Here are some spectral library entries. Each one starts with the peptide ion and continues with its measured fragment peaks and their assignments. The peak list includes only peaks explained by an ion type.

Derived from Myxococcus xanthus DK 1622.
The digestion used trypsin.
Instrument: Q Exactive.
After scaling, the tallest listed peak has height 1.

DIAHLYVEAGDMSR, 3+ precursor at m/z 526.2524
110.072 <0.52> <immonium H>
129.066 <0.11> <internal-AG>
136.076 <0.94> <immonium Y>
158.092 <0.12> <y1-NH3>
175.119 <0.62> <y1>
201.123 <0.66> <a2>
209.103 <0.18> <internal-AH>
229.118 <0.34> <b2>
244.092 <0.08> <internal-AGD>
245.125 <0.12> <y2-NH3>
251.150 <0.09> <internal-HL>
262.151 <0.21> <y2>
322.189 <0.15> <internal-IAH>
393.191 <0.75> <y3>
409.220 <0.09> <a4>
437.214 <0.44> <b4>
508.217 <0.30> <y4>
522.304 <0.14> <a5>
550.298 <0.54> <b5>
565.240 <1.00> <y5>
636.278 <0.86> <y6>
685.367 <0.13> <a6>
713.361 <0.66> <b6>
747.306 <0.17> <y7-H2O>
765.316 <0.33> <y7>
812.430 <0.31> <b7>
941.469 <0.17> <b8>
Est. probability: 99%

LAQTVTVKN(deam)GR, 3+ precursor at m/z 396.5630
84.045 <0.12> <immonium Q-NH3>
84.082 <0.16> <immonium K-NH3>
86.097 <1.00> <immonium L/I>
101.071 <0.09> <immonium Q>
157.134 <0.29> <a2>
173.129 <0.10> <internal-TV-CO>
175.119 <0.17> <y1>
185.129 <0.12> <b2>
200.103 <0.10> <internal-AQ>
201.123 <0.05> <internal-TV>
212.103 <0.04> <internal-QT-H2O>
230.114 <0.03> <internal-QT>
232.141 <0.28> <y2>
244.129 <0.03> <internal-KN(deam)>
283.140 <0.03> <internal-AQT-H2O>
301.151 <0.06> <internal-AQT>
338.192 <0.09> <y6++>
347.167 <0.21> <y3>
387.729 <0.05> <y7++>
429.247 <0.03> <y8-H2O++>
438.251 <0.08> <y8++>
475.262 <0.12> <y4>
493.276 <0.12> <y9-H2O++>
493.769 <0.18> <y9-NH3++>
502.280 <0.03> <y9++>
537.799 <0.08> <y10++>
574.333 <0.06> <y5>
675.378 <0.17> <y6>
774.448 <0.08> <y7>
875.495 <0.09> <y8>
Est. probability: 99%

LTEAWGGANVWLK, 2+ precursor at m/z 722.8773
102.055 <0.60> <immonium E>
129.102 <0.95> <y1-H2O>
130.087 <0.31> <y1-NH3>
147.113 <0.58> <y1>
159.092 <0.65> <immonium W>
187.144 <0.58> <a2>
197.129 <1.00> <b2-H2O>
215.139 <0.95> <b2>
302.134 <0.44> <internal-TEA>
326.171 <0.72> <b3-H2O>
344.181 <0.24> <b3>
397.208 <0.22> <b4-H2O>
415.218 <0.17> <b4>
446.278 <0.44> <y3>
787.444 <0.21> <y7>
844.470 <0.94> <y8>
1030.548 <0.45> <y9>
1101.582 <0.24> <y10>
Est. probability: 90%

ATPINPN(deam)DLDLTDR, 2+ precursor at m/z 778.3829
173.092 <0.08> <b2>
175.119 <0.25> <y1>
183.149 <0.63> <internal-PI-CO>
211.144 <0.43> <internal-PI>
212.103 <0.03> <internal-NP>
228.134 <0.07> <internal-IN>
242.150 <0.04> <a3>
252.134 <0.18> <b3-H2O>
270.146 <0.08> <b3>
290.145 <0.11> <y2>
325.187 <0.75> <internal-PIN>
391.193 <0.07> <y3>
479.259 <0.06> <b5-H2O>
480.249 <0.06> <b5-NH3>
504.279 <0.22> <y4>
530.252 <0.23> <y9++>
587.273 <0.09> <y10++>
619.305 <0.07> <y5>
692.343 <0.18> <y12++>
732.387 <0.20> <y6>
847.416 <0.26> <y7>
962.441 <0.35> <y8>
1041.485 <0.16> <y9-H2O>
1059.496 <1.00> <y9>
1173.543 <0.26> <y10>
1286.624 <0.14> <y11>
Est. probability: 99%

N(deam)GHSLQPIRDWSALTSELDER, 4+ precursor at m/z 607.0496
175.120 <0.62> <y1>
282.120 <0.13> <a3>
304.162 <1.00> <y2>
310.116 <0.18> <b3>
419.190 <0.35> <y3>
510.232 <0.13> <b5>
532.272 <0.45> <y4>
638.294 <0.17> <b6>
643.311 <0.11> <y5-H2O>
661.316 <0.45> <y5>
687.829 <0.31> <b12-H2O++>
696.832 <0.25> <b12++>
723.355 <0.43> <b13-H2O++>
723.848 <0.24> <b13-NH3++>
732.357 <0.47> <b13++>
748.349 <0.72> <y6>
788.897 <0.13> <b14++>
830.422 <0.08> <b8-H2O>
849.392 <0.53> <y7>
Est. probability: 95%

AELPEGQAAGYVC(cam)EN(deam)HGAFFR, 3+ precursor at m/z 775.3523
173.092 <0.41> <a2>
175.119 <0.23> <y1>
186.088 <0.12> <internal-GQ>
199.108 <0.31> <internal-PE-CO>
201.087 <1.00> <b2>
227.103 <0.39> <internal-PE>
257.125 <0.11> <internal-GQA>
284.123 <0.22> <internal-PEG>
367.692 <0.14> <y6++>
412.183 <0.28> <internal-PEGQ>
469.257 <0.10> <y3>
483.221 <0.14> <internal-PEGQA>
554.254 <0.13> <internal-PEGQAA>
569.741 <0.10> <y9++>
597.315 <0.39> <y5>
670.965 <0.29> <y18+++>
729.316 <0.18> <y12++>
734.373 <0.63> <y6>
764.831 <0.17> <y13++>
800.349 <0.13> <y14++>
849.400 <0.35> <y7>
892.893 <0.11> <b17++>
978.440 <0.19> <y8>
1005.944 <0.24> <y18++>
1138.474 <0.40> <y9>
1237.542 <0.16> <y10>
1400.613 <0.09> <y11>
1457.623 <0.21> <y12>
1599.711 <0.11> <y14>
Est. probability: 99%